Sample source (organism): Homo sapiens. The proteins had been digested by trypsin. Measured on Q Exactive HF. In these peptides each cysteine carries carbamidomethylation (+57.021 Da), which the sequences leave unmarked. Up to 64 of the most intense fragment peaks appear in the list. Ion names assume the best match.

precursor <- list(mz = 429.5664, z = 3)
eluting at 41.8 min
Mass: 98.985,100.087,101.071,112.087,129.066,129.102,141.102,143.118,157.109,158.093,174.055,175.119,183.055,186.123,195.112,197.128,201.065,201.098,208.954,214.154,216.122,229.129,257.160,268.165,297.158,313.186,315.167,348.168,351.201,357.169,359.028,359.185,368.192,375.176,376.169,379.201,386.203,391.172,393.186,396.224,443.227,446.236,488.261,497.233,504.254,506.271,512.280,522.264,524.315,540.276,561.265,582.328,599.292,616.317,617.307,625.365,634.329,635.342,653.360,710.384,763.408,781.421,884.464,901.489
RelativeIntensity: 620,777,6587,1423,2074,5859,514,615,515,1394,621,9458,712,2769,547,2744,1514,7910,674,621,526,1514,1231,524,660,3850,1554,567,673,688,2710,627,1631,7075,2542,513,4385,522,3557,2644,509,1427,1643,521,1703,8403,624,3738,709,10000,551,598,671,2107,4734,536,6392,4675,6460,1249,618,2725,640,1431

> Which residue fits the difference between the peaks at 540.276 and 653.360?
The spacing comes out at 113.084. That corresponds to leucine or isoleucine (L/I), residue mass 113.084.

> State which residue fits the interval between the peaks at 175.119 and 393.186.
The gap is 218.067, which matches tryptophan (W) with dioxidation, residue mass 218.069.

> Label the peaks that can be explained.
540.276: b6
175.119: y1
506.271: y3
375.176: y2-H2O
101.071: a2
653.360: b7
634.329: y4
617.307: y4-NH3
386.203: b4
522.264: b6-H2O
393.186: y2
186.123: int GK
781.421: b8
396.224: int PGLQ
616.317: y4-H2O
129.066: b2
488.261: y3-H2O
368.192: b4-H2O
315.167: int GKE
901.489: y7
112.087: imm. R-NH3
158.093: y1-NH3
257.160: b3
297.158: int GKE-H2O
884.464: y7-NH3
512.280: a6
763.408: b8-H2O
625.365: a7
268.165: int PGL
157.109: y1-H2O

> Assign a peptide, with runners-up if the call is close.
AGKEPGLQIW[Dioxidation]R
Confidence: probable, 90%